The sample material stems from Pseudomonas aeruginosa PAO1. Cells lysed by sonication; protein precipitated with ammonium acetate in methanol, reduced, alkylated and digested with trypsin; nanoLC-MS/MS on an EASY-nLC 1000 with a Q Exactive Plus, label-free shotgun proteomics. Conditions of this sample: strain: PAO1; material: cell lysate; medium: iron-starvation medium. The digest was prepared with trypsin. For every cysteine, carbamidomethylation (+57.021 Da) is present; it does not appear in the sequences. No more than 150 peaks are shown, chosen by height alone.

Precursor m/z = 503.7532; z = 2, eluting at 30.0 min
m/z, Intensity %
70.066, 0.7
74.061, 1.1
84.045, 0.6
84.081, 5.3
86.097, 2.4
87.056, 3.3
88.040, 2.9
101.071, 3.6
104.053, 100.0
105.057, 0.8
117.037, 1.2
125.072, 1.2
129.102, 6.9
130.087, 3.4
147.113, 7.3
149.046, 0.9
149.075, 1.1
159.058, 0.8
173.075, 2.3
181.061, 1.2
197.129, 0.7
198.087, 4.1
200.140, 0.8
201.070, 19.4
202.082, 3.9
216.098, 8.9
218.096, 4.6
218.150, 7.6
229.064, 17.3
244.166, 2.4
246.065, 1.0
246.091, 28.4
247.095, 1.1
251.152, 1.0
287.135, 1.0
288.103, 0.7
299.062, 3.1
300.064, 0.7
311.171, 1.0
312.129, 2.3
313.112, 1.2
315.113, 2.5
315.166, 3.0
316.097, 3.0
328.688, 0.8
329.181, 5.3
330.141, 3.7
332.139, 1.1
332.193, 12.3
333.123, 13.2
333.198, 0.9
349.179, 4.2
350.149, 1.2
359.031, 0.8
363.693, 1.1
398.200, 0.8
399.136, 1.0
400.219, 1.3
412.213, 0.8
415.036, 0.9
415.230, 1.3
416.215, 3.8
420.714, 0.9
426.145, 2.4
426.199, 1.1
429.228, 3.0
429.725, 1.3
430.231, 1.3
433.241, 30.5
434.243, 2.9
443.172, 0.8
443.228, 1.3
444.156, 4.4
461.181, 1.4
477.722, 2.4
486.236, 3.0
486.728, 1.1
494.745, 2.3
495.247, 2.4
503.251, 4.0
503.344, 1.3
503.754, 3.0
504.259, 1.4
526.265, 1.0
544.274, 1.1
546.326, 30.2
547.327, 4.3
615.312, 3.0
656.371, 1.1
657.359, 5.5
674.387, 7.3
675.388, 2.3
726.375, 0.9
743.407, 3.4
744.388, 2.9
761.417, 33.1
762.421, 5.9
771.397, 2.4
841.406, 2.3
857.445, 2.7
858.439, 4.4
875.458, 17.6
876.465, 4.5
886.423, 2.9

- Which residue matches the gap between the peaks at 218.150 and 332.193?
  For a gap of 114.043, the match is asparagine (N), with residue mass 114.043.

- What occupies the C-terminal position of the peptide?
  Lysine, K.

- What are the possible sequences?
  MNSQITNAK (high)

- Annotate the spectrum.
  imm(T) at 74.061, imm(Q-NH3) at 84.045, imm(K-NH3) at 84.081, imm(L/I) at 86.097, imm(N) at 87.056, imm(Q) at 101.071, imm(M) at 104.053, imm(M) M+1 at 105.057, y1-H2O at 129.102, y1-NH3 at 130.087, y1 at 147.113, internal SQ-H2O at 198.087, y2-H2O at 200.140, internal NS at 202.082, internal SQ at 216.098, a2 at 218.096, y2 at 218.150, b2-NH3 at 229.064, b2 at 246.091, b2 M+1 at 247.095, internal TNA at 287.135, internal NSQ-H2O at 312.129, b3-H2O at 315.113, y3-NH3 at 315.166, b3-NH3 at 316.097, y6-H2O++ at 328.688, y6-NH3++ at 329.181, internal NSQ at 330.141, y3 at 332.193, b3 at 333.123, y3 M+1 at 333.198, internal ITNA at 400.219, y4-H2O at 415.230, y4-NH3 at 416.215, y8-H2O++ at 429.228, y8-H2O++ M+1 at 429.725, internal SQIT at 430.231, y4 at 433.241, y4 M+1 at 434.243, b4-H2O at 443.172, internal NSQI at 443.228, b4-NH3 at 444.156, b4 at 461.181, p-H2O++ at 494.745, p-H2O++ M+1 at 495.247, p++ at 503.754, p++ M+1 at 504.259, y5 at 546.326, y5 M+1 at 547.327, y6-H2O at 656.371, y6-NH3 at 657.359, y6 at 674.387, y6 M+1 at 675.388, y7-H2O at 743.407, y7-NH3 at 744.388, y7 at 761.417, y7 M+1 at 762.421, y8-H2O at 857.445, y8-NH3 at 858.439, y8 at 875.458, y8 M+1 at 876.465

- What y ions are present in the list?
  y1, y2, y3, y4, y5, y6, y7 and y8.

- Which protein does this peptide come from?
  Putrescine--pyruvate aminotransferase (spuC, Q9I6J2), residues 1 to 9.